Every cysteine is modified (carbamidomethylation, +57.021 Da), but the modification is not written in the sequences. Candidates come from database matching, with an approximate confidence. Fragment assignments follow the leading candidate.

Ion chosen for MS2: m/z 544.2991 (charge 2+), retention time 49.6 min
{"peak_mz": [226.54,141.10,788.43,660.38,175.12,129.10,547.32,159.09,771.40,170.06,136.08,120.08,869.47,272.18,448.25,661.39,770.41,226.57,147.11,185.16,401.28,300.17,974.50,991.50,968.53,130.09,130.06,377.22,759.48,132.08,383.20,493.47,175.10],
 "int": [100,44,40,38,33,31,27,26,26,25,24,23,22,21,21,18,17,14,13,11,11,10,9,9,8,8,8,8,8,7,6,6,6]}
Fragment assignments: y1 +R at 175.12; y3 +II at 401.28; y7 at 788.43; y8 +W at 974.50; b2 +IW at 300.17; y7-H2O at 770.41; y7-NH3 at 771.40; a2 at 272.18; Imm-W at 159.09
Top candidate: IWQSGDIIR
Probability correct: 99%
Not ruled out: none found
Chemical formula: C49H78N14O14 | Monoisotopic mass: 1086.5822 Da | Intensity explained: 29% | Backbone bonds with an ion: 4 of 8 | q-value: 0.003 | Precursor neutral mass: 1086.584 Da | Order taken from the database: Q3-D6
Likely interfering peptide: TSGLKPDAVVIVATTR (3+, m/z 543.32): y3 at 377.22; y4 at 448.25; y5 at 547.32; b9 at 869.47

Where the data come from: The sample analysed here came from Fomitopsis pinicola. The sample was digested using trypsin. Spectra from Orbitrap Exploris 480.